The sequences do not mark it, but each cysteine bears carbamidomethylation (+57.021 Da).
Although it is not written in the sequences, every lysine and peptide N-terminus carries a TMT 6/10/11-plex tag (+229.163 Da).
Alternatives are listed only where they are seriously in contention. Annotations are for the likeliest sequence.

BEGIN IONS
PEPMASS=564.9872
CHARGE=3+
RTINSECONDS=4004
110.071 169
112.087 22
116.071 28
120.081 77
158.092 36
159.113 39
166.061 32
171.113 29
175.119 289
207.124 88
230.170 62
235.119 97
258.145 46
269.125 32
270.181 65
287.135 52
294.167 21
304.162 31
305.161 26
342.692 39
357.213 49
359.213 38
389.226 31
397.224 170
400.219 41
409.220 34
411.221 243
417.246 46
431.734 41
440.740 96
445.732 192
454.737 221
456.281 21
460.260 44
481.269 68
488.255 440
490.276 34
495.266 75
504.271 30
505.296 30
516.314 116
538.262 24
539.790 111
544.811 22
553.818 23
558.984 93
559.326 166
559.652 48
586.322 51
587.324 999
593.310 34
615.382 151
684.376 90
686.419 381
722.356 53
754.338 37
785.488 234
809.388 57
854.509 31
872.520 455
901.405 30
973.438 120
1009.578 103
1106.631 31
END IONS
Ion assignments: 175.119 [y1+], 304.162 [y2+], 417.246 [y3+], 516.314 [y4+], 615.382 [y5+], 686.419 [y6+], 785.488 [y7+], 872.520 [y8+], 1009.578 [y9+], 505.296 [y9++], 1106.631 [y10+], 553.818 [y10++], 359.213 [b1+], 488.255 [b2+], 587.324 [b3+], 684.376 [b4+], 411.221 [b5++], 454.737 [b6++], 504.271 [b7++], 539.790 [b8++], 158.092 [y1-NH3+], 287.135 [y2-NH3+], 400.219 [y3-NH3+], 854.509 [y8-H2O+], 544.811 [y10-H2O++], 445.732 [b6-H2O++], 495.266 [b7-H2O++], 460.260 [a2+], 558.984 [p-H2O+++], 171.113 [int VA], 207.124 [int PH-CO], 235.119 [int PH], 258.145 [int SVA], 270.181 [int VAV], 357.213 [int SVAV], 110.071 [imm(H)], 112.087 [imm(R-NH3)], 230.170 [tag ion], 559.326 [p-H2O+++ iso1], 559.652 [p-H2O+++ iso2]
Leading candidate: EEVPHSVAVVIER, 99%
Theoretical neutral mass: 1691.9409 Da; Error: -0.7 ppm; Explained intensity: 82%; Protein's organism: Synechococcus elongatus; Observed mass: 1691.940 Da; Stretches of unproven order: none
Apparently also in the isolation window: FSEESFR [z=2] - 409.220 [y3+], 538.262 [y4+], 593.310 [b3+], 722.356 [b4+], 754.338 [y6+], 809.388 [b5+]

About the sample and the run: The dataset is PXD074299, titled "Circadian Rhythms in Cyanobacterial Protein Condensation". Origin (species): Synechococcus elongatus PCC 7942 = FACHB-805. Sample details: strain: PCC 7942; time: dawn; extract: insoluble pellet fraction. The protease here was trypsin. The measurements used Orbitrap Fusion Lumos as the mass spectrometer and HCD for fragmentation.